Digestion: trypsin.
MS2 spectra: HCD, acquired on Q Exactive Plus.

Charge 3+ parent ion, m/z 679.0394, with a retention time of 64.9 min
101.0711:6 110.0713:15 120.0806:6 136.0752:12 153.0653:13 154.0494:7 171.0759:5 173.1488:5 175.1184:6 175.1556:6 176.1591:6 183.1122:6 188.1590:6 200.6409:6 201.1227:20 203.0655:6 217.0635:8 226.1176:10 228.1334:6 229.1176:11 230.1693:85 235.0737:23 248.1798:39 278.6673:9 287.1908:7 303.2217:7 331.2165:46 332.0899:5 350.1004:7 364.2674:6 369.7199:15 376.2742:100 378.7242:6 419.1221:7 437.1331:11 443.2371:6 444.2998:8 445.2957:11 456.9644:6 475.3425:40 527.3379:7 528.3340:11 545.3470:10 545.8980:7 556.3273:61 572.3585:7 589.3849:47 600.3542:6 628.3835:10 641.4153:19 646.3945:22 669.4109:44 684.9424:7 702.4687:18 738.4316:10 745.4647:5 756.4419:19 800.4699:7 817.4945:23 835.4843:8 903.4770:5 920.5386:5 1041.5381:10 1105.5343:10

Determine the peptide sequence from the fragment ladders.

The neutral mass of the precursor (m/z 679.0394, 3+) is 2034.096 Da.

y ladder (C-terminus first), start = water + proton (19.018):
y1 376.2742: +357.2564 = K(+229.16)
y2 475.3425: +99.0683 = V
y3 589.3849: +114.0424 = N
y4 702.4687: +113.0838 = L/I
y5 817.4945: +115.0258 = D
Delta mass, final y ion to intact peptide (MH+): 1217.61 = an unread stretch

Beginning at a proton (1.007), read the b ions from the N-terminus:
b1 331.2165: +330.2092 = T with the terminal +229.16
b3 556.3273: +225.1108 = maybe P + Q; order not shown
b4 669.4109: +113.0836 = L/I
b5 756.4419: +87.0310 = S
b6 903.4770: +147.0351 = M(+15.99)
b8 1105.5343: +202.0573 = maybe D + S; order not shown

Joining the ladders at b 1105.5343 and y 817.4945: 113.08 = L/I

Sequence with mass gaps: [+229.1629]-T{225.1108}LSM[+15.9949]{202.0573}LDLNVK[+229.1629]. Mass does not tell L from I, so L stands for either.

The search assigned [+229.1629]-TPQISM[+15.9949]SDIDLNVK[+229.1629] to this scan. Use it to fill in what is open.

PQ accounts for the 225.1108 gap (calc. 225.111).
SD accounts for the 202.0573 gap (calc. 202.059).
The whole peptide comes to 2034.107 Da, against 2034.096 measured.

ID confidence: very strong
Ions assigned: 101.0711 [Imm-Q], 183.1122 [int(IS-18)], 201.1227 [int(IS)], 203.0655 [int(SD)], 217.0635 [int(SM[+15.9949]-18)], 226.1176 [int(PQ)], 228.1334 [int(LN)], 229.1176 [int(DI)], 230.1693 [intact tag], 235.0737 [int(SM[+15.9949])], 303.2217 [a1], 331.2165 [b1], 332.0899 [int(M[+15.9949]SD-18)], 350.1004 [int(M[+15.9949]SD)], 376.2742 [y1], 437.1331 [int(SM[+15.9949]SD)], 475.3425 [y2], 528.3340 [a3], 556.3273 [b3], 572.3585 [y3-17], 589.3849 [y3], 641.4153 [a4], 669.4109 [b4], 702.4687 [y4], 738.4316 [b5-18], 756.4419 [b5], 800.4699 [y5-17], 817.4945 [y5], 903.4770 [b6], 1041.5381 [b8-64], 1105.5343 [b8]